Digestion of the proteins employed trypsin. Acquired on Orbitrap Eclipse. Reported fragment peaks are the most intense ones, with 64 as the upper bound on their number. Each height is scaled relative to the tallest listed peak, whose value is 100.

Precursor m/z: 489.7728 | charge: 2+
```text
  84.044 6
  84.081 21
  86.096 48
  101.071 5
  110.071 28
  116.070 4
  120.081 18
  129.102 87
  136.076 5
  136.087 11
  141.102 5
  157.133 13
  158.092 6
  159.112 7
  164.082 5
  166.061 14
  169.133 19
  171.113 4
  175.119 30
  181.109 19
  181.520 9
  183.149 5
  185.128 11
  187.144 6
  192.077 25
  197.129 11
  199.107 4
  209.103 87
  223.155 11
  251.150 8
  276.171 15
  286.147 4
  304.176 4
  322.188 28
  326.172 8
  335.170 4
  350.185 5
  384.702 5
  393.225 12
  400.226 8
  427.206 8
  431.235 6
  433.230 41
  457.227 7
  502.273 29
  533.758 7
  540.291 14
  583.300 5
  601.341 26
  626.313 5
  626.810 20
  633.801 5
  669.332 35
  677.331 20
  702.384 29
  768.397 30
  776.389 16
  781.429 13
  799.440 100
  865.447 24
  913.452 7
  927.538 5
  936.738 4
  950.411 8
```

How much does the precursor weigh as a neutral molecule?
That works out to 977.531 Da: (m/z − 1.00728) × 2.

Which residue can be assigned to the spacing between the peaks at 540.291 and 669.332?
That is a gap of 129.041, so it matches glutamate (E) (residue mass 129.043).

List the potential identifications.
IPVELHDR
Estimated confidence: 99%

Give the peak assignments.
E-H2O immonium at 84.04, L/I immonium at 86.10, H immonium at 110.07, y(1)-NH3 at 158.09, y(1) at 175.12, a(2) at 183.15, int. PVE at 326.17, y(5)²⁺ at 335.17, y(6)²⁺ at 384.70, y(3) at 427.21, y(7)²⁺ at 433.23, y(4) at 540.29, y(5) at 669.33, y(6) at 768.40, y(7) at 865.45